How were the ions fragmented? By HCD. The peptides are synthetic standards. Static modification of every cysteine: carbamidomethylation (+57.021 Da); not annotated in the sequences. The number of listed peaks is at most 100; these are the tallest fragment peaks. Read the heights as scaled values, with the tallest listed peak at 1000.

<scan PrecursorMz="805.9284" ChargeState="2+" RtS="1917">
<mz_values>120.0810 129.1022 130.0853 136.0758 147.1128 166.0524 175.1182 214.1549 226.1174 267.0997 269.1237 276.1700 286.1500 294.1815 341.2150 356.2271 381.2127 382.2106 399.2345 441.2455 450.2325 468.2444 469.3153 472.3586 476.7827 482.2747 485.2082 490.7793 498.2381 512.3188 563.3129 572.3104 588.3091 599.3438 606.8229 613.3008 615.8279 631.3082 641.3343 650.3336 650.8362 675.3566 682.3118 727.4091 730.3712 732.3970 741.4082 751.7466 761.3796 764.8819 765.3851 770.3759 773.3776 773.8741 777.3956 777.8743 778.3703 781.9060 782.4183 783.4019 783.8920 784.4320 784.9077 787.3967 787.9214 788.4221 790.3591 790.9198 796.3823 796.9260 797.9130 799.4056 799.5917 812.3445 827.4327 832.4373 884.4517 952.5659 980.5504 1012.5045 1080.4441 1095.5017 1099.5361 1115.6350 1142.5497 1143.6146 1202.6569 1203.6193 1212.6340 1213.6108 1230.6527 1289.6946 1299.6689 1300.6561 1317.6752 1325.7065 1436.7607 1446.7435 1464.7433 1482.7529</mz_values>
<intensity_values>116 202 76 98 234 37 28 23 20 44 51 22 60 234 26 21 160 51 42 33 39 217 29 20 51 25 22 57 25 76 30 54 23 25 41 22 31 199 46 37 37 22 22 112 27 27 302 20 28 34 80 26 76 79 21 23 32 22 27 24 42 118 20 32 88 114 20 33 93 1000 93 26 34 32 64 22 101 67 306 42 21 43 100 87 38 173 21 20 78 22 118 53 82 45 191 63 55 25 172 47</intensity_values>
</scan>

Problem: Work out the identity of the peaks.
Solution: 120.0810 -> imm. F, 129.1022 -> y1-H2O+, 130.0853 -> y1-NH3+, 136.0758 -> imm. Y, 147.1128 -> y1+, 269.1237 -> b2-NH3+, 276.1700 -> y2-H2O+, 286.1500 -> b2+, 294.1815 -> y2+, 381.2127 -> y3+, 382.2106 -> b3-NH3+, 399.2345 -> b3+, 441.2455 -> b8++, 450.2325 -> y4-H2O+, 468.2444 -> y4+, 490.7793 -> b9++, 512.3188 -> b4+, 572.3104 -> b10++, 599.3438 -> b5+, 606.8229 -> y11++, 613.3008 -> y5-H2O+, 615.8279 -> b11++, 631.3082 -> y5+, 650.3336 -> b12-H2O++, 650.8362 -> b12-NH3++, 727.4091 -> b6+, 730.3712 -> y6+, 732.3970 -> y13-H2O++, 741.4082 -> y13++, 784.4320 -> b7+, 796.9260 -> precursor-H2O++, 827.4327 -> y7+, 884.4517 -> y8+, 980.5504 -> b9+, 1012.5045 -> y9+, 1099.5361 -> y10+, 1143.6146 -> b10+, 1202.6569 -> a11+, 1212.6340 -> y11+, 1213.6108 -> b11-NH3+, 1230.6527 -> b11+, 1299.6689 -> b12-H2O+, 1300.6561 -> b12-NH3+, 1317.6752 -> b12+, 1325.7065 -> y12+, 1436.7607 -> a13+, 1446.7435 -> b13-H2O+, 1464.7433 -> b13+

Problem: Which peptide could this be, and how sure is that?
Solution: ERILSQGPVYSSFK
P(correct): 99%
Close rivals: none found

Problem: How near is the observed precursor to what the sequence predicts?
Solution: -2.6 ppm, based on a calculated m/z of 805.9305.

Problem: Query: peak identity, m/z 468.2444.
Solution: The m/z 468.2444 peak is y4+, meaning the last 4 residues (SSFK), charge 1+.